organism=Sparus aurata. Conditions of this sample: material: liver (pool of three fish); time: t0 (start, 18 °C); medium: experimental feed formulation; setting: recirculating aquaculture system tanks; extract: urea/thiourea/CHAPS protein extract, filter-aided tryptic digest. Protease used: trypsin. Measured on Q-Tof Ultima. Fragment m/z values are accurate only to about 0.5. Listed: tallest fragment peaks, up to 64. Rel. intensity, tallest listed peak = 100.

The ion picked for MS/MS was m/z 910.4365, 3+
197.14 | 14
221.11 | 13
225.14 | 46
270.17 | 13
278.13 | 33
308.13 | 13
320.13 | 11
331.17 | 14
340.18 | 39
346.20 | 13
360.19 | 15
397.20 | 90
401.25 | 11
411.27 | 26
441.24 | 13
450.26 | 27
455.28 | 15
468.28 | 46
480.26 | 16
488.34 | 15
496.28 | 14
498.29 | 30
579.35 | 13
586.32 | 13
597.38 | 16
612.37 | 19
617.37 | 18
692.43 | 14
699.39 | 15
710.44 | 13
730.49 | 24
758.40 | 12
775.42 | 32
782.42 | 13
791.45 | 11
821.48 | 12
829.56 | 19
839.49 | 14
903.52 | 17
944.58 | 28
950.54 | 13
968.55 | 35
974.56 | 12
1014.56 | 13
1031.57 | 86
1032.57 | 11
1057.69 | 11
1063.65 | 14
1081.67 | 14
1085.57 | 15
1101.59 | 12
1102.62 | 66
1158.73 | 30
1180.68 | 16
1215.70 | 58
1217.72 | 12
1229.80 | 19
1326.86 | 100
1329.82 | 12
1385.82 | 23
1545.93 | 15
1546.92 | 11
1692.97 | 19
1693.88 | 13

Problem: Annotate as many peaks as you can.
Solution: 411.27 = y3 +HVR | 612.37 = y5 +SN | 775.42 = y6 +Y | 903.52 = y7 +Q | 974.56 = y8 +A | 1031.57 = y9 +G | 1102.62 = y10 +A | 1215.70 = y11 +L | 1385.82 = y13 +GI | 1545.93 = y14 +C[+57.0215] | 1692.97 = y15 +F | 221.11 = b2 +GY | 278.13 = b3 +G | 579.35 = b6 +LGM | 710.44 = b7 +M | 1014.56 = y9-NH3 | 1085.57 = y10-NH3 | 1217.72 = y22-H2O²⁺ | 791.45 = b8-H2O | 692.43 = b13-H2O²⁺ or b7-H2O | 1032.57 = y9 isotope | 1546.92 = y14 isotope | 1693.88 = y15 isotope

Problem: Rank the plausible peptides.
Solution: GYGLGMMVEVFC[+57.0215]GILAGAQYSNHVR
Estimated probability: 98%
Alternative assignments: -

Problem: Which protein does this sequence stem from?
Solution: Uncharacterized oxidoreductase YjmC-like (LOC115587339, A0A671UD72), residues 237 to 261.

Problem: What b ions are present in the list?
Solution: b2, b3, b6 and b7.

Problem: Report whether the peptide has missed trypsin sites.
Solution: Count: 0.